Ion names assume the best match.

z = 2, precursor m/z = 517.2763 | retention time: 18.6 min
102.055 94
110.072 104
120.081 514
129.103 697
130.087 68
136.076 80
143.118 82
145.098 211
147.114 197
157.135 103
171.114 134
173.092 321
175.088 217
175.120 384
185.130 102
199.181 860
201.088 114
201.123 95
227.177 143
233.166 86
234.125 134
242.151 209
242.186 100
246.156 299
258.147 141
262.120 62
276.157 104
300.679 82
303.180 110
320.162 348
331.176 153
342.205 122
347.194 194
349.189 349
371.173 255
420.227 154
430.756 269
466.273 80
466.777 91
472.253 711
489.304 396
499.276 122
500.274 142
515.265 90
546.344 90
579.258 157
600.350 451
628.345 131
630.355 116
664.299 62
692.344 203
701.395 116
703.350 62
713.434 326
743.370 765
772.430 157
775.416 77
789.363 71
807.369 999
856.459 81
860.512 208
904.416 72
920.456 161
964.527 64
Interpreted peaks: 175.12 [y1 +R] | 303.18 [y2 +Q] | 579.26 [y4 +M(ox)E] | 692.34 [y5 +I] | 807.37 [y6 +D] | 920.46 [y7 +I] | 227.18 [b2 +LI] | 342.21 [b3 +D] | 628.35 [y5-CH4SO] | 743.37 [y6-CH4SO] | 789.36 [y6-H2O] | 856.46 [y7-CH4SO] | 199.18 [a2] | 102.06 [imm(E)]
Matches:
1. LIDIM(ox)EQR: 90%
Modifications: oxidation on M5
Elemental formula: C43H76N12O15S
Monoisotopic mass: 1032.5274 Da
Precursor mass error: +10.3 ppm
Intensity explained: 31%
Backbone bonds with an ion: 6 of 7
From protein: DNA segregation ATPase FtsK/SpoIIIE, S-DNA-T family (SAMN02745219_00374, A0A1M6BB59)
Neutral mass: 1032.538 Da

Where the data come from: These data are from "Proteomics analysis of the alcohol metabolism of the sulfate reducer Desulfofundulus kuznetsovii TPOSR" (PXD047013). The specimen is from Desulfofundulus sp. TPOSR. Digestion enzyme: trypsin. Fragment spectra were generated by HCD and measured on Orbitrap Exploris 480.